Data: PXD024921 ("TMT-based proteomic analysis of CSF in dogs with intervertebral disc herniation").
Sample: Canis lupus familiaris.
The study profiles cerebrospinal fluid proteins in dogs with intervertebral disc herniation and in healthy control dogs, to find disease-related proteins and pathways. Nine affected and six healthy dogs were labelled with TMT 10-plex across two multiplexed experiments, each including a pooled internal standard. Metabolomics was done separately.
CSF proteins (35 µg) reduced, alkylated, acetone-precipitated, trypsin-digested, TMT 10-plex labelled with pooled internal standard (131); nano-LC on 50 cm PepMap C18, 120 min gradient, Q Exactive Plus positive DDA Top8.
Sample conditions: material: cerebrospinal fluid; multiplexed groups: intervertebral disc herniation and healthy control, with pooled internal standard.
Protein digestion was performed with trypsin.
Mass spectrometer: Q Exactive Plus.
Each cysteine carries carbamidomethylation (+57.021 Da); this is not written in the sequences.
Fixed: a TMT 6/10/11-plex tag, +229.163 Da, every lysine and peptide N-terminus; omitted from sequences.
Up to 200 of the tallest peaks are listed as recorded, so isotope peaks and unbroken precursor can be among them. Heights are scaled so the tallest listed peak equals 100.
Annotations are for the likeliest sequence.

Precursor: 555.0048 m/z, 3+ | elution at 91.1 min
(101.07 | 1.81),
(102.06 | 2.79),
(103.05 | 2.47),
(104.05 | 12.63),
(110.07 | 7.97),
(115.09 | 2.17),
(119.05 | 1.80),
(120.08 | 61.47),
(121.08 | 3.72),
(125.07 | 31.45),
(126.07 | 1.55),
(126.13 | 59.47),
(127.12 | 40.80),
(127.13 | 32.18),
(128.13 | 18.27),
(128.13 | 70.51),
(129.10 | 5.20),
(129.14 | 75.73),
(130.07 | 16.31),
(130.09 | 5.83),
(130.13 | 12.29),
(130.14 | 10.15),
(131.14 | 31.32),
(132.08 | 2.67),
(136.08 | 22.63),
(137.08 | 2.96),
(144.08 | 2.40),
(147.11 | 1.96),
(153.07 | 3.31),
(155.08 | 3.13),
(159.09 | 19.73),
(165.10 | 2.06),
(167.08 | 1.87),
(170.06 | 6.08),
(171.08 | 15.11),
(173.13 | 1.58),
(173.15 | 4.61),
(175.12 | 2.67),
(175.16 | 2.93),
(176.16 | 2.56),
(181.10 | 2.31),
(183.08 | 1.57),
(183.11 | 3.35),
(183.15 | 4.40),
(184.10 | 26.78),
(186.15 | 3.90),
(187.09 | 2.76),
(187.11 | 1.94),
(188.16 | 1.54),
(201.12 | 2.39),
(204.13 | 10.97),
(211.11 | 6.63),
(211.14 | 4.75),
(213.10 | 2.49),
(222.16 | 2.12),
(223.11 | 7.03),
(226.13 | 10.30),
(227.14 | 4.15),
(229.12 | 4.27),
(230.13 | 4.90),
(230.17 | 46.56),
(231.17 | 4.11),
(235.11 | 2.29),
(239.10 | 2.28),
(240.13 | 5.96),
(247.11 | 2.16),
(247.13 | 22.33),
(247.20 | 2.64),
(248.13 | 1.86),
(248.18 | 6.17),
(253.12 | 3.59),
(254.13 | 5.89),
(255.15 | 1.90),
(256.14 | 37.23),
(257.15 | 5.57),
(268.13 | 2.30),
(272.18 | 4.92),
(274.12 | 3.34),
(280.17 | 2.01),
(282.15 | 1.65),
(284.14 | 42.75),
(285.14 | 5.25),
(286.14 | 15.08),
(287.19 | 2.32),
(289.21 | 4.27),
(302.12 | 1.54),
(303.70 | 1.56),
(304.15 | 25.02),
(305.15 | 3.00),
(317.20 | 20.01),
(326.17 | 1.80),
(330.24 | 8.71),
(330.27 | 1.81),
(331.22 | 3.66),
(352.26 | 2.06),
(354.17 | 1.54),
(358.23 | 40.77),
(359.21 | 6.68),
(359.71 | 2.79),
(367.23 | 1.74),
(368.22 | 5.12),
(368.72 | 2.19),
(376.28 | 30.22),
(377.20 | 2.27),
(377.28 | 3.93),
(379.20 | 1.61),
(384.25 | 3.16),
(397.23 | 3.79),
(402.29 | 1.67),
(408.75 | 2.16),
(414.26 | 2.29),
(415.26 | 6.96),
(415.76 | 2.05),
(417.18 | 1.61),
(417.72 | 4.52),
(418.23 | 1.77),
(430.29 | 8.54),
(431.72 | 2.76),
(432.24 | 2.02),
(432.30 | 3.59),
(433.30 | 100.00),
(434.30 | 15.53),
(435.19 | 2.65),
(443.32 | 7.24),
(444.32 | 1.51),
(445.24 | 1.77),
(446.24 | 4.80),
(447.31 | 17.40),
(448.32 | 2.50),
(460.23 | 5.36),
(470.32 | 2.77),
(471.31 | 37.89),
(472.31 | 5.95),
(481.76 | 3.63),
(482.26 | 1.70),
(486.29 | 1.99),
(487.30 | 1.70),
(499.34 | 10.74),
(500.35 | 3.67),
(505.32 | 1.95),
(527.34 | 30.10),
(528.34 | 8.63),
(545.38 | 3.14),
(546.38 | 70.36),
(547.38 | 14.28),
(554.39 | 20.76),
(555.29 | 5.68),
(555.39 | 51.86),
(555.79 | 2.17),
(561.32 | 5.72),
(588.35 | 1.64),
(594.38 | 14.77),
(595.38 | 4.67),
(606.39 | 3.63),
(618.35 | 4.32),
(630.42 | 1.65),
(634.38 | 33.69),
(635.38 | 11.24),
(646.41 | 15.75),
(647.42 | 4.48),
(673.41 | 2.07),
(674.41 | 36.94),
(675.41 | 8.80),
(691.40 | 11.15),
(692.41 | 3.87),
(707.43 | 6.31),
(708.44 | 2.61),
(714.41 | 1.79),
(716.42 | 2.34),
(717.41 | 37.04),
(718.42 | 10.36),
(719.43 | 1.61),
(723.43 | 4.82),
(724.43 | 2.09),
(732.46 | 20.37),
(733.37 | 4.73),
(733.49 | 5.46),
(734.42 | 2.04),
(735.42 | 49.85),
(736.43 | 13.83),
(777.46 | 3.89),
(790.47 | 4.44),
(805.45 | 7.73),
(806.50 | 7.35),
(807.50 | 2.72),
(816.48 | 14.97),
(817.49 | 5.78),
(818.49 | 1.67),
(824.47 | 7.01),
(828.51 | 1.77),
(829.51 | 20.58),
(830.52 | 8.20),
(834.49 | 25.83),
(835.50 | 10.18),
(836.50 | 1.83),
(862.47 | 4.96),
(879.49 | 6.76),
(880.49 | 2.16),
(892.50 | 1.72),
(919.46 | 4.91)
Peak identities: y1 (376.28); y2 (433.30); y3 (546.38); y4 (732.46); y5 (829.51); y5(2+) (415.26); b1 (358.23); b2 (471.31); b3 (634.38); b4 (735.42); b5 (834.49); b4-H2O (717.41); b5-H2O (816.48); a1 (330.24); a2 (443.32); a3 (606.39); a4 (707.43); a5 (806.50); internal-TV-CO (173.13); internal-TV-H2O (183.11); internal-TV (201.12); internal-PW-CO (256.14); internal-PW (284.14); internal-PWL (397.23); immonium Q (101.07); immonium Y (136.08); immonium W (159.09); whole tag (230.17); tag reporter (126.13); tag reporter (127.12); tag reporter (127.13); tag reporter (128.13); tag reporter (128.13); tag reporter (129.14); tag reporter (130.13); tag reporter (130.14); tag reporter (131.14); immonium Y M+1 (137.08); whole tag M+1 (231.17); internal-PW-CO M+1 (257.15); internal-PW M+1 (285.14); y1 M+1 (377.28); y2 M+1 (434.30); a2 M+1 (444.32); b2 M+1 (472.31); y3 M+1 (547.38); b3 M+1 (635.38); a4 M+1 (708.44); b4-H2O M+1 (718.42); b4-H2O M+2 (719.43); b4 M+1 (736.43); a5 M+1 (807.50); b5-H2O M+1 (817.49); b5-H2O M+2 (818.49); y5 M+1 (830.52); b5 M+1 (835.50); b5 M+2 (836.50)
Peptide candidates:
#1 QIYTVPWLGK, 0.99
Modified residues: only the fixed ones
Calculated mass: 1661.9911 Da
Share of listed intensity explained: 57%
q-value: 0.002
Protein: Cystatin domain-containing protein (A0A8C0P7S5)
Location: 284-293
Precursor neutral mass: 1661.993 Da
Order not fixed by the main ion series: none